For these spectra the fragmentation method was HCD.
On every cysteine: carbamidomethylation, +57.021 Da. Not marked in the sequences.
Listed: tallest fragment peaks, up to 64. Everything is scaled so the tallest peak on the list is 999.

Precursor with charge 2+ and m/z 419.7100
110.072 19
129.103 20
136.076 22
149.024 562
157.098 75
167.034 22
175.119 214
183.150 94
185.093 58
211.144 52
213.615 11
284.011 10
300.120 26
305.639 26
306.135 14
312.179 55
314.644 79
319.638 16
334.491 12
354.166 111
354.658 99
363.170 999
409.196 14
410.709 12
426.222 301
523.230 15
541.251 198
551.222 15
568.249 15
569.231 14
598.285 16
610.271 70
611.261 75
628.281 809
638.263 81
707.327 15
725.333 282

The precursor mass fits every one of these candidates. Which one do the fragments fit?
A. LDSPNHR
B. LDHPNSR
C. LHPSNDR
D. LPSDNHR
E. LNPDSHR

Option D.

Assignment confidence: 90%
Ion assignments: 175.119 (y1), 312.179 (y2), 426.222 (y3), 541.251 (y4), 628.281 (y5), 314.644 (y5++), 725.333 (y6), 363.170 (y6++), 211.144 (b2), 409.196 (y3-NH3), 610.271 (y5-H2O), 611.261 (y5-NH3), 305.639 (y5-H2O++), 306.135 (y5-NH3++), 707.327 (y6-H2O), 354.166 (y6-H2O++), 354.658 (y6-NH3++), 183.150 (a2), 410.709 (precursor-H2O++), 157.098 (int PS-CO), 185.093 (int PS), 300.120 (int PSD), 551.222 (int PSDNH), 110.072 (imm H)